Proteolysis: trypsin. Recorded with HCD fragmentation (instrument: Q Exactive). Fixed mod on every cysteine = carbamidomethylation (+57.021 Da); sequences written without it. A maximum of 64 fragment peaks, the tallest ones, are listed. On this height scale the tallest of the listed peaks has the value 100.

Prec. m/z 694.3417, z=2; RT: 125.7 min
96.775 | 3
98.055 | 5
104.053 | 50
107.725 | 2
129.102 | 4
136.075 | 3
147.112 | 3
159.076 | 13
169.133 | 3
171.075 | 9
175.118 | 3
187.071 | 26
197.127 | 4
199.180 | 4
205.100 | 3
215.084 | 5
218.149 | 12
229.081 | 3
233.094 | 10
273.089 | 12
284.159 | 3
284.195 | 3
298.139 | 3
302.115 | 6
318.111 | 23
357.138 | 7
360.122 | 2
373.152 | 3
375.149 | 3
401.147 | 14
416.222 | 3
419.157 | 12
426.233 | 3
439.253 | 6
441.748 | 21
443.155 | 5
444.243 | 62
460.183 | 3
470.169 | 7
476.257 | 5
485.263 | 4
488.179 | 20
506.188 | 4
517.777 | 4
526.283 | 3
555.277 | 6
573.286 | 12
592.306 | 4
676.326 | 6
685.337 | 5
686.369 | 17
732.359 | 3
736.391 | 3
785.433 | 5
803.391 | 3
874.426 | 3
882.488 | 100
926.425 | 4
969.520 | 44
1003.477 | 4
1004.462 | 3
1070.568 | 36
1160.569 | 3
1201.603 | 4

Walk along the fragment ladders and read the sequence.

Charge 2+ and m/z 694.3417 put the neutral mass of the precursor at 1386.669 Da.

Stepping through the y ions from the C-terminus, beginning from water plus a proton (19.018):
y1 147.112: +128.094 = K
y2 218.149: +71.037 = A
y4 444.243: +226.094 = a gap consistent with E + P
y5 573.286: +129.043 = E
y6 686.369: +113.083 = L/I
y7 785.433: +99.064 = V
y8 882.488: +97.055 = P
y9 969.520: +87.032 = S
y10 1070.568: +101.048 = T
y11 1201.603: +131.035 = M
From the final y ion to the whole peptide (MH+): 186.07 = a gap consistent with W, or A + D, or E + G

The b series is read from the N-terminus and starts from a proton (1.007):
b? 187.071: +186.064 = a gap consistent with W, or A + D, or E + G
b? 318.111: +131.040 = M
b? 419.157: +101.046 = T
b? 506.188: +87.031 = S

Partial sequence: [186.064]MTSPVLE[226.094]AK. L stands for leucine or isoleucine, which have the same mass.

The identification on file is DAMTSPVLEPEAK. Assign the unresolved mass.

The gap of 186.064 is DA, calculated 186.064.
The gap of 226.094 is PE, calculated 226.095.
Calculated mass 1386.670 Da; observed 1386.669 Da.

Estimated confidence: 99%
Identified fragments:
- 104.05: M immonium
- 129.10: y1-H2O
- 147.11: y1
- 159.08: a2
- 169.13: int. PV-CO
- 187.07: b2
- 197.13: int. PV
- 205.10: int. MT-CO
- 215.08: int. MT-H2O
- 218.15: y2
- 233.09: int. MT
- 284.16: int. SPV
- 298.14: int. PEA
- 318.11: b3
- 401.15: b4-H2O
- 419.16: b4
- 426.23: y4-H2O
- 439.25: int. PVLE
- 441.75: y8++
- 444.24: y4
- 476.26: y9-H2O++
- 485.26: y9++
- 488.18: b5-H2O
- 506.19: b5
- 555.28: y5-H2O
- 573.29: y5
- 592.31: y11-H2O++
- 685.34: p-H2O++
- 686.37: y6
- 785.43: y7
- 882.49: y8
- 926.43: b9-H2O
- 969.52: y9
- 1070.57: y10
- 1201.60: y11